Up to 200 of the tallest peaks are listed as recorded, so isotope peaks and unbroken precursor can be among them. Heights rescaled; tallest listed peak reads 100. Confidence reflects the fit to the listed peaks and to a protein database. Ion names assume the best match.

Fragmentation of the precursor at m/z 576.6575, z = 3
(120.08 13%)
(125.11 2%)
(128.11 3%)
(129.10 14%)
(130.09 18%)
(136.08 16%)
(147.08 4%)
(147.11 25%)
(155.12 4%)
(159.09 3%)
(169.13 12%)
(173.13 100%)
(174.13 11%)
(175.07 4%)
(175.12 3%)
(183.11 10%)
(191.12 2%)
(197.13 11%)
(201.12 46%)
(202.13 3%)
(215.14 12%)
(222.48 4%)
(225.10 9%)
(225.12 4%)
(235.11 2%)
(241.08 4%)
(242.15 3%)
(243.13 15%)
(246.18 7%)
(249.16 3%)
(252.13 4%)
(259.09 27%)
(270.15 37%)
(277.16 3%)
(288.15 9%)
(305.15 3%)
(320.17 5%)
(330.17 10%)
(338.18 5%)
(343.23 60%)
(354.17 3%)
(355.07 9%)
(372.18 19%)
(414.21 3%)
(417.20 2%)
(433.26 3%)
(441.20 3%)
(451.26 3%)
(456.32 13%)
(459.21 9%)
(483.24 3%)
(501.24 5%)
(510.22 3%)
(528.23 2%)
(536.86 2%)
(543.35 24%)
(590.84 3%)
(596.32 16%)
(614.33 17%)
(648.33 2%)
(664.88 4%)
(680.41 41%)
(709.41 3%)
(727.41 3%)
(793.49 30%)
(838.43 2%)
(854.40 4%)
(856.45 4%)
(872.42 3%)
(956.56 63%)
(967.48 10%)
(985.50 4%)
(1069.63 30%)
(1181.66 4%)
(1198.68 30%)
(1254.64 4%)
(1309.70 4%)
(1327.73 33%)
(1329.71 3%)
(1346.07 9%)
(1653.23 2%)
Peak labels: 129.10 -> y1-H2O; 130.09 -> y1-NH3; 136.08 -> imm Y; 147.08 -> internal-SS-CO; 147.11 -> y1; 169.13 -> internal-PV-CO; 173.13 -> a2; 174.13 -> a2 isotope; 175.07 -> internal-SS; 183.11 -> b2-H2O; 197.13 -> internal-PV; 201.12 -> b2; 202.13 -> b2 isotope; 215.14 -> internal-IE-CO; 225.10 -> internal-HS; 225.12 -> internal-IE-H2O; 241.08 -> internal-EE-H2O; 243.13 -> internal-IE; 246.18 -> y2; 259.09 -> internal-EE; 270.15 -> b3-H2O; 277.16 -> internal-IY; 288.15 -> b3; 320.17 -> internal-LHS-H2O; 330.17 -> internal-SIE; 338.18 -> internal-LHS; 343.23 -> y3; 354.17 -> internal-IEE-H2O; 372.18 -> internal-IEE; 414.21 -> internal-YLH; 417.20 -> internal-SSIE; 451.26 -> internal-LHSL; 456.32 -> y4; 459.21 -> internal-SIEE; 501.24 -> internal-YLHS; 543.35 -> y5; 590.84 -> y10-H2O++; 680.41 -> y6; 793.49 -> y7; 956.56 -> y8; 1069.63 -> y9; 1181.66 -> y10-NH3; 1198.68 -> y10; 1254.64 -> b11-H2O; 1309.70 -> y11-H2O; 1327.73 -> y11
Top candidate: ISSIEEIYLHSLPVK [very strong]
Elemental formula: C80H130N18O24
Calculated monoisotopic mass: 1726.9505 Da
Error: +0.1 ppm
Matched intensity: 83%
Cleavages seen: 13 of 14
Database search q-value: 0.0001
Protein match: Small ribosomal subunit protein uS5 (BJF96_g712, A0A2J8FMG1)
Protein positions: 58-72
Precursor neutral mass: 1726.951 Da
Stretches of unproven order: I1-S2

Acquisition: The sample analysed here came from Verticillium dahliae JR2. Recorded for this sample: strain: JR2; material: mycelium; medium: potato dextrose medium; time: 72 h growth; extract: GFP-Trap affinity pull-down. Digestion enzyme: trypsin. Tandem mass spectra were obtained on Q Exactive HF. Multiply charged fragments may be listed at their singly charged m/z, since the data were charge-deconvoluted.